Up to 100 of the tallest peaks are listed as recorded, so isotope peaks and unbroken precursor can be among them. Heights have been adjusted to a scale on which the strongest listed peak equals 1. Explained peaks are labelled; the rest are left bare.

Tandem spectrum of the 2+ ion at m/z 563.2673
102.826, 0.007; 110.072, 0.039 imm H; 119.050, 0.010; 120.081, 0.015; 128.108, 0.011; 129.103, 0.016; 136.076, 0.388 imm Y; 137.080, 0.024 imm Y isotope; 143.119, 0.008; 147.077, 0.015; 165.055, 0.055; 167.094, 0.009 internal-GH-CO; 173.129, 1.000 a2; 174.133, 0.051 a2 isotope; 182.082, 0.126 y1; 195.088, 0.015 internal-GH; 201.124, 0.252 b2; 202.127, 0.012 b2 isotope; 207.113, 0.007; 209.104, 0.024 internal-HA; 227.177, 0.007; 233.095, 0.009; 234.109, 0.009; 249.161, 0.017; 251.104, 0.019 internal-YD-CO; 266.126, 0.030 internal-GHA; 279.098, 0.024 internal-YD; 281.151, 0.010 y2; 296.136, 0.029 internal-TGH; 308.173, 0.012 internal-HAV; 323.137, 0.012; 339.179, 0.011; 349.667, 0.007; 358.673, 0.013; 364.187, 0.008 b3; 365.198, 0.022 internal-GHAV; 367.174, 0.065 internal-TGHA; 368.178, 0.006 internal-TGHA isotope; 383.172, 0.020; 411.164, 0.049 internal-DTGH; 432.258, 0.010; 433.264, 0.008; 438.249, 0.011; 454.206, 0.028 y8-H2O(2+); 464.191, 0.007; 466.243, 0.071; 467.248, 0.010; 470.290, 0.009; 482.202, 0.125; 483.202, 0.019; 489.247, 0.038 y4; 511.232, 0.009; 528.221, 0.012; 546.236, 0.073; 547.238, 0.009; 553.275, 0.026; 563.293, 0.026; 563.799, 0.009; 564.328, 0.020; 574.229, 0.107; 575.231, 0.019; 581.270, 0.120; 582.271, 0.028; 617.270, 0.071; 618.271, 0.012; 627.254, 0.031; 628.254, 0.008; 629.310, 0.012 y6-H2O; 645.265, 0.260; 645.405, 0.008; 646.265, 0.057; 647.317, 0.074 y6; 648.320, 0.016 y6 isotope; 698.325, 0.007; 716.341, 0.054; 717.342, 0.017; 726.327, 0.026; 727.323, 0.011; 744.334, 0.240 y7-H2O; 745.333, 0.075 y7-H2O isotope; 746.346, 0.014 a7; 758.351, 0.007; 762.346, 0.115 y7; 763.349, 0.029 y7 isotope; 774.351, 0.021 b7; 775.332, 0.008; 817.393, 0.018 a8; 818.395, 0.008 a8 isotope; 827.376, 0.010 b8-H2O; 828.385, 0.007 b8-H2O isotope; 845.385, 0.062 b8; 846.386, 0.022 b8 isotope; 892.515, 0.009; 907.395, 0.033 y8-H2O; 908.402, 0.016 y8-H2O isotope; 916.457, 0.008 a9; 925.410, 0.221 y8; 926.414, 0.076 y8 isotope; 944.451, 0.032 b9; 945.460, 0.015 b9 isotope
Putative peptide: SLYDTGHAVY, 99%
Elemental formula: C51H72N12O17 | Precursor mass error: +5.5 ppm | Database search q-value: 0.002 | Peptide ends: one end was not made by the enzyme | Residues the ladder does not order: S1-L2, T5-G6

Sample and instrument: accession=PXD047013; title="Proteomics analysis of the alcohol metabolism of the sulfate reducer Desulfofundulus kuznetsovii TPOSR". The sample derives from Desulfofundulus sp. TPOSR. Sample details: strain: TPOSR (DSM 110707); genome: GCF_011393055.1; material: cells; time: mid-exponential phase. Digestion of the proteins employed trypsin. Mass spectrometer: Orbitrap Exploris 480. Fragmentation method: HCD.